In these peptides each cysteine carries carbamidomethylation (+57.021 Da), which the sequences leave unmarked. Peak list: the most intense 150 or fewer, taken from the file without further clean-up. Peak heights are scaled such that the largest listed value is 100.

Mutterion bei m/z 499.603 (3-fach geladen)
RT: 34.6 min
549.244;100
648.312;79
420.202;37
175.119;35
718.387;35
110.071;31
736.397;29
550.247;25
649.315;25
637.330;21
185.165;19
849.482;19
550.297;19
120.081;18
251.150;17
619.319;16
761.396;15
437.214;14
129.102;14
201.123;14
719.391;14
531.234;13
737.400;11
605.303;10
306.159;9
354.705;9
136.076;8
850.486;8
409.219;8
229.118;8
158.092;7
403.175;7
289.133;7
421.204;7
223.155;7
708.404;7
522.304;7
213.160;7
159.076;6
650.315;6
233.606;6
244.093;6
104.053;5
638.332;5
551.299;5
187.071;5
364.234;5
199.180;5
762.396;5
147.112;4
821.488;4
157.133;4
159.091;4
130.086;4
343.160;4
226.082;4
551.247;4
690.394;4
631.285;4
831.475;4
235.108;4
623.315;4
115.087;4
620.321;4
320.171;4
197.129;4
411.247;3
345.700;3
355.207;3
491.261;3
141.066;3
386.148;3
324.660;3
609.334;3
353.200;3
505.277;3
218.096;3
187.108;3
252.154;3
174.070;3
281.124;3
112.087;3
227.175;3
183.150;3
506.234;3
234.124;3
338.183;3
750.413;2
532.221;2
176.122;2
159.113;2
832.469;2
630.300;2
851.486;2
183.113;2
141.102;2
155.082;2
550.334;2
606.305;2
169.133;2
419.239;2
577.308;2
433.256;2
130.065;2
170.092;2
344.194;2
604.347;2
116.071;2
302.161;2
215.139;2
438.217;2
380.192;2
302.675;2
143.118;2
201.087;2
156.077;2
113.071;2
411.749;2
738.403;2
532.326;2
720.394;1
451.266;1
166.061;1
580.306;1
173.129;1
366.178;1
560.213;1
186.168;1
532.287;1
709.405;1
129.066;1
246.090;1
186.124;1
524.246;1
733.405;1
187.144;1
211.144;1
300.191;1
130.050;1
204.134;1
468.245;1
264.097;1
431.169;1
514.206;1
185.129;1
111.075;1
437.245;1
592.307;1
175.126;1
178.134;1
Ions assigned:
104.053,imm(M)
110.071,imm(H)
111.075,imm(H) M+1
112.087,imm(R-NH3)
158.092,y1-NH3
159.076,a2
159.113,int. SV-CO
173.129,int. LS-CO
175.119,y1
176.122,y1 M+1
183.113,int. LS-H2O
185.165,int. VL-CO
186.168,int. VL-CO M+1
187.071,b2
187.108,int. SV
201.123,int. LS
213.160,int. VL
218.096,int. NM-CO
223.155,int. LH-CO
226.082,int. EN-H2O
229.118,int. VE
244.093,int. EN
246.090,int. NM
251.150,int. LH
252.154,int. LH M+1
289.133,y2-NH3
300.191,int. LSV
306.159,y2
320.171,int. HLS-H2O
324.660,y5(2+)
338.183,int. HLS
343.160,int. VEN
364.234,int. LHL
380.192,int. ELH
403.175,y3-NH3
409.219,a4
420.202,y3
421.204,y3 M+1
437.214,b4
438.217,b4 M+1
451.266,int. LHLS
522.304,a5
531.234,y4-H2O
532.221,y4-NH3
532.287,b5-H2O
549.244,y4
550.247,y4 M+1
550.297,b5
551.247,y4 M+2
551.299,b5 M+1
609.334,a6
619.319,b6-H2O
620.321,b6-H2O M+1
630.300,y5-H2O
631.285,y5-NH3
637.330,b6
638.332,b6 M+1
648.312,y5
649.315,y5 M+1
650.315,y5 M+2
708.404,a7
709.405,a7 M+1
718.387,b7-H2O
719.391,b7-H2O M+1
720.394,b7-H2O M+2
736.397,b7
737.400,b7 M+1
738.403,b7 M+2
761.396,y6
762.396,y6 M+1
821.488,a8
831.475,b8-H2O
849.482,b8
850.486,b8 M+1
851.486,b8 M+2
Candidates, best first:
1) GELHLSVLVENMR (very high, 99%)
Modifications: none; Formula: C64H109N19O20S; Calculated monoisotopic mass: 1495.7817 Da; Protein: Large ribosomal subunit assembly factor BipA (typA, C7GAI9); Precursor neutral mass: 1495.787 Da; Order not fixed by the main ion series: G1-E2, L3-H4

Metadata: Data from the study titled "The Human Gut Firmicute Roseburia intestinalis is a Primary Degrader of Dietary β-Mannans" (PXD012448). Source species: Roseburia intestinalis L1-82. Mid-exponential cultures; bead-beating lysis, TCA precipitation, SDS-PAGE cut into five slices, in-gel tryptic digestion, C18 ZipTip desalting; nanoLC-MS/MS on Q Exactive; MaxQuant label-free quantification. Recorded for this sample: strain: L1-82; genome: PRJNA30005; medium: YCFA with 0.5% glucose; time: mid-exponential phase. Cleaved with trypsin. Which instrument and fragmentation? Q Exactive and HCD.